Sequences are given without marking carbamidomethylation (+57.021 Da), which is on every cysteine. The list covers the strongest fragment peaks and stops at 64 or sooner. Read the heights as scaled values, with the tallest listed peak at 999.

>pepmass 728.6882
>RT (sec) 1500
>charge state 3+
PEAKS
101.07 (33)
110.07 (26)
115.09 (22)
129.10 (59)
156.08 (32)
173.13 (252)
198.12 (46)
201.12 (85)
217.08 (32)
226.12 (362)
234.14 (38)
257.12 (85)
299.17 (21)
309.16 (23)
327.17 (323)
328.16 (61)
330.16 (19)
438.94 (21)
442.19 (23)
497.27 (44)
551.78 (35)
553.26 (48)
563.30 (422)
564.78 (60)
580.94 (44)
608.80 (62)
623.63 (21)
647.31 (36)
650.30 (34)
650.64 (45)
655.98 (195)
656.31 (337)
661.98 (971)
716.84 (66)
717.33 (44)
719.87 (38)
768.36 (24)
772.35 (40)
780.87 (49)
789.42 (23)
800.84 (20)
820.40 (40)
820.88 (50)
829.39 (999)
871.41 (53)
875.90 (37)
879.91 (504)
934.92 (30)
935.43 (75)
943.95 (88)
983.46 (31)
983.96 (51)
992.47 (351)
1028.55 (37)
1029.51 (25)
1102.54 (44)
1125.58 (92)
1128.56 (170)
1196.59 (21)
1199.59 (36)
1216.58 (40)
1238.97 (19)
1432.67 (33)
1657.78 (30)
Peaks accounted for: y2 +SK = 234.14, y8 = 789.42, y11 +PSE = 1102.54, y11++ = 551.78, y12 +N = 1216.58, y12++ = 608.80, y14 +TD = 1432.67, y14++ = 716.84, y15++ +Q = 780.87, y16 +P = 1657.78, y16++ = 829.39, y17++ +T = 879.91, y18++ +Q = 943.95, y19++ +P = 992.47, y19+++ = 661.98, b2 +SL = 201.12, y1-H2O = 129.10, y15-NH3++ = 772.35, y16-H2O++ = 820.40, y16-NH3++ = 820.88, y17-NH3++ = 871.41, y18-NH3++ = 935.43, y19-H2O++ = 983.46, y19-NH3++ = 983.96, a2 = 173.13, int(PQ-CO) = 198.12, int(TD) = 217.08, int(PQ) = 226.12, int(PQT) = 327.17, immonium Q = 101.07
Best candidate: SLPQTPQTDNPSEGRGEGVSK
Confidence: near certain, 99%
Modifications: none | Chemical formula: C89H146N28O36 | Theoretical neutral mass: 2183.0455 Da | Share of listed intensity explained: 69% | Protein match: PALM2-AKAP2 fusion protein (PALM2AKAP2, Q9Y2D5) | Position in protein: 753-773 | Protein's organism: Homo sapiens | Residues the ladder does not order: S1-L2, T8-D9, P11-E13, G14-V19, S20-K21

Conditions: Taxon: Homo sapiens. The spectra were recorded with HCD fragmentation.